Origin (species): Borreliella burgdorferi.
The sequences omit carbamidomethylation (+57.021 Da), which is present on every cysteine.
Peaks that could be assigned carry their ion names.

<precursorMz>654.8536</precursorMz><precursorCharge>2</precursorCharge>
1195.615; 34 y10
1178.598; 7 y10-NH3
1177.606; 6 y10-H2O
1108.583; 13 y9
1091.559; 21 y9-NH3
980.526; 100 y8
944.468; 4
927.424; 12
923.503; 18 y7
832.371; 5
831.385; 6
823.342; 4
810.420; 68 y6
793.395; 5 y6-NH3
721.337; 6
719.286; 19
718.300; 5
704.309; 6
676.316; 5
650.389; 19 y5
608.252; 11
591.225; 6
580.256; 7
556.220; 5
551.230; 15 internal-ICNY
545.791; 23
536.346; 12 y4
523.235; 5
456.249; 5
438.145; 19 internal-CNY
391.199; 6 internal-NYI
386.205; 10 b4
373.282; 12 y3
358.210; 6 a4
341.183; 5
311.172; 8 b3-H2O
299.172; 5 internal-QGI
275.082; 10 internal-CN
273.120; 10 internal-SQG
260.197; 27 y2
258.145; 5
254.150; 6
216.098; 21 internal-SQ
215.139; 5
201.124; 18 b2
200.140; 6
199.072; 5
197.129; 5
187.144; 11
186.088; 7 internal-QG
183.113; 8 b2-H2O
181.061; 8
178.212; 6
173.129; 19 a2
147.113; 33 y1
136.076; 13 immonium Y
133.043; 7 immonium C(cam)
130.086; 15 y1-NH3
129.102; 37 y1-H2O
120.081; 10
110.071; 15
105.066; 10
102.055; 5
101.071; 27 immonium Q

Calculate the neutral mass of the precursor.
A neutral mass of 1307.693 Da follows from (m/z − 1.00728) × 2.

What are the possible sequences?
ISQGICNYILK
Match confidence: confident, 99%

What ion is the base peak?
The m/z 980.526 peak is y8, meaning the last 8 residues (GICNYILK), charge 1+.

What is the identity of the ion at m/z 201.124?
At m/z 201.124: b2, corresponding to the first 2 residues (IS), charge 1+.

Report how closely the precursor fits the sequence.
The mass error is +1.4 ppm, as the calculated m/z is 654.8527.

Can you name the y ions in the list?
y1, y2, y3, y4, y5, y6, y7, y8, y9 and y10.